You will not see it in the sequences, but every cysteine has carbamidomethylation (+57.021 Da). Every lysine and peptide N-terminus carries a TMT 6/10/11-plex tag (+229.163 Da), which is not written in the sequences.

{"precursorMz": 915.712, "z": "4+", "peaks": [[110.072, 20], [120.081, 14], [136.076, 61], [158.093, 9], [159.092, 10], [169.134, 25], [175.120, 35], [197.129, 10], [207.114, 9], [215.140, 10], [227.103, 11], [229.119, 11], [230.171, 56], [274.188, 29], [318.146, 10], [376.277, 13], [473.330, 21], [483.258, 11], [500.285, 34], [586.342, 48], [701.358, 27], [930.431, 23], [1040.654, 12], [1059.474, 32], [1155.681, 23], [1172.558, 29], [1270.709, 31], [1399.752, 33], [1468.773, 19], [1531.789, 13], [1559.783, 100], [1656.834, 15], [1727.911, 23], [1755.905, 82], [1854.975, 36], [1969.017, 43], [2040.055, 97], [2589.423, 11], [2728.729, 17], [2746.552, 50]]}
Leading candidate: LQDPKDDECPVVNAYATLIENDSNPEVR 99%
Matched intensity: 83% | Bond coverage: 18 of 27 | From protein: Condensin complex subunit 3 (NCAPG, Q9BPX3) | Protein positions: 169-196 | Protein's organism: Homo sapiens | Neutral mass: 3658.819 Da | Order not fixed by the main ion series: L1-D3, P4-K5, Y15-L18, N21-D22, S23-N24, P25-E26
Fragment ions:
mz,ion
136.076,imm(Y)
158.093,y1-NH3
169.134,internal-PV-CO
175.120,y1
197.129,internal-PV
215.140,internal-TL
227.103,internal-PE
229.119,internal-EV
230.171,whole tag
274.188,y2
483.258,y4-NH3
500.285,y4
586.342,b3
701.358,y6
930.431,y8
1040.654,b5
1059.474,y9
1155.681,b6
1172.558,y10
1270.709,b7
1399.752,b8
1531.789,a9
1559.783,b9
1656.834,b10
1727.911,a11
1755.905,b11
1854.975,b12
1969.017,b13
2040.055,b14

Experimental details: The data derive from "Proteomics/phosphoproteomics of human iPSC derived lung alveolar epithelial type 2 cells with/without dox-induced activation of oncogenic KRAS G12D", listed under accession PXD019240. Taxon: Homo sapiens. Sample details: strain: iPSC line with NKX2-1 GFP and SFTPC tdTomato reporters; material: iPSC-derived alveolar epithelial type 2 cells; genotype: doxycycline-inducible KRAS G12D in AAVS1; extract: whole proteome; tmt mix: doxycycline vs vehicle. Protein cleavage by trypsin. Measurements were performed with Q Exactive HF-X as the instrument. These are deconvoluted peaks, so an ion of higher charge, the precursor included, can appear at its 1+ m/z.